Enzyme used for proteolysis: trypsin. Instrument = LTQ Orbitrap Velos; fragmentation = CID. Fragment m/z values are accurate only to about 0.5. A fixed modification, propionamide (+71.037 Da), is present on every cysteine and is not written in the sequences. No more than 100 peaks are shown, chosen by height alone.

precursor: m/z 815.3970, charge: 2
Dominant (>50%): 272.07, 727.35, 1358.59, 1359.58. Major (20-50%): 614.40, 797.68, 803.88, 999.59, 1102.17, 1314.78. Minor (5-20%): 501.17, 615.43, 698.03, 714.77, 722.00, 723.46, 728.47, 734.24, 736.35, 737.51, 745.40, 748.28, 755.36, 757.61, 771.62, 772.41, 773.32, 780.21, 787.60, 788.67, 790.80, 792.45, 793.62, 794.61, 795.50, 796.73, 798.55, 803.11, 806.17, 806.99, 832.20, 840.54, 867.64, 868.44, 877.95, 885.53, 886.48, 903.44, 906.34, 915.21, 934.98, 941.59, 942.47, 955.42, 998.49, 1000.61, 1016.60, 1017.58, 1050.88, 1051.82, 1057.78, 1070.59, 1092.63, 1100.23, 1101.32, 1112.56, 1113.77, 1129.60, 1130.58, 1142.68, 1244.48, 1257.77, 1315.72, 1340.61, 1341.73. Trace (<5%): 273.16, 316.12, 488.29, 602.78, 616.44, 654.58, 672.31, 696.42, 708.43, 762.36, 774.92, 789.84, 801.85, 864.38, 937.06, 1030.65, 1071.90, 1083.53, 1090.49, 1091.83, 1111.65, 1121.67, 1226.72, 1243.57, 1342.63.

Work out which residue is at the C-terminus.
R, arginine.

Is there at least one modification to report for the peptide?
No, none to report.

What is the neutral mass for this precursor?
1628.779 Da, calculated as (m/z − 1.00728) × 2.

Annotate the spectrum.
272.07: y2+
501.17: y4+
614.40: y5+
727.35: y6+
840.54: y7+
941.59: y8+
1142.68: y10+
1257.77: y11+
1314.78: y12+
316.12: b2+
488.29: b4+
903.44: b8+
1016.60: b9+
1129.60: b10+
1243.57: b11+
1358.59: b12+
672.31: b6-NH3+
773.32: b7-NH3+
886.48: b8-NH3+
998.49: b9-H2O+
1111.65: b10-H2O+
1112.56: b10-NH3+
1340.61: b12-H2O+
1341.73: b12-NH3+
762.36: a7+
615.43: y5+ isotope
728.47: y6+ isotope
942.47: y8+ isotope
1017.58: b9+ isotope
1130.58: b10+ isotope
1315.72: y12+ isotope
1342.63: b12-NH3+ isotope
1359.58: b12+ isotope

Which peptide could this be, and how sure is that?
1) WEGDSNTLLINDPR: 99%

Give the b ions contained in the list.
b2, b4, b8, b9, b10, b11 and b12.

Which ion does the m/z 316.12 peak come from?
At m/z 316.12 the ion is b2+, which denotes the first 2 residues (WE), charge 1+.

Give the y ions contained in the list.
y2, y4, y5, y6, y7, y8, y10, y11 and y12.

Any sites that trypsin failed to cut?
Zero.